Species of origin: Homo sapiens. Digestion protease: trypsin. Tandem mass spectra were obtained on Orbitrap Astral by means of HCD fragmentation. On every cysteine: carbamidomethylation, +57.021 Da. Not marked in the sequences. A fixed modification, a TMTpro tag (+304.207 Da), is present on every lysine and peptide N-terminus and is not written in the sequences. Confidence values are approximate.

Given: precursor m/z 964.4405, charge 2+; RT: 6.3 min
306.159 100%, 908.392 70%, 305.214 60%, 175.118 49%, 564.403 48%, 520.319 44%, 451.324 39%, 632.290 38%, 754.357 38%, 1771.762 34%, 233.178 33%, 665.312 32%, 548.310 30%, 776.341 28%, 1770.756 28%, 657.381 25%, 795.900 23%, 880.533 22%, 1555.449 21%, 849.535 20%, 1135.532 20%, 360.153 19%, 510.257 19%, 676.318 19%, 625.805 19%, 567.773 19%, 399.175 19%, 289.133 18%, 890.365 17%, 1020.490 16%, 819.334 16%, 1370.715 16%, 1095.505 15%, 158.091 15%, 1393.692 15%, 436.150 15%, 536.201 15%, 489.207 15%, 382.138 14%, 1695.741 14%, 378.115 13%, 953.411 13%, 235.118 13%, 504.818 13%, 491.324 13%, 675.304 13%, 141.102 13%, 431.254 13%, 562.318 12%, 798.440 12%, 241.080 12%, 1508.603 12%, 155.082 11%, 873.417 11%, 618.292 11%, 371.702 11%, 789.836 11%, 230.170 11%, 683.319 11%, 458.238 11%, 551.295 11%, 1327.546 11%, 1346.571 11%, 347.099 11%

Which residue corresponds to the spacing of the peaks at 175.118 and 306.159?
With a residue mass of 131.040, methionine (M) matches the gap of 131.041.

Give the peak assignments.
y1: 175.118
y2: 306.159
y5: 665.312
y7: 908.392
b2: 548.310
b6: 1020.490
b7^2: 567.773
b8^2: 632.290
b10^2: 754.357
y1-17: 158.091
y2-17: 289.133
y6-18: 776.341
a2: 520.319
a3: 657.381
internal MDM: 378.115
tag ion: 305.214

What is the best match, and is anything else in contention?
GWHGYDNELMDMR (confidence 99%)

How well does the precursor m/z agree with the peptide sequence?
Computed m/z 964.4411, giving -0.7 ppm error.

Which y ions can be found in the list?
y1, y2, y5 and y7.

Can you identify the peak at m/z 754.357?
Identity of m/z 754.357: b10^2 - the first 10 residues (GWHGYDNELM), charge 2+.

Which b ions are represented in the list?
b2, b6, b7, b8 and b10.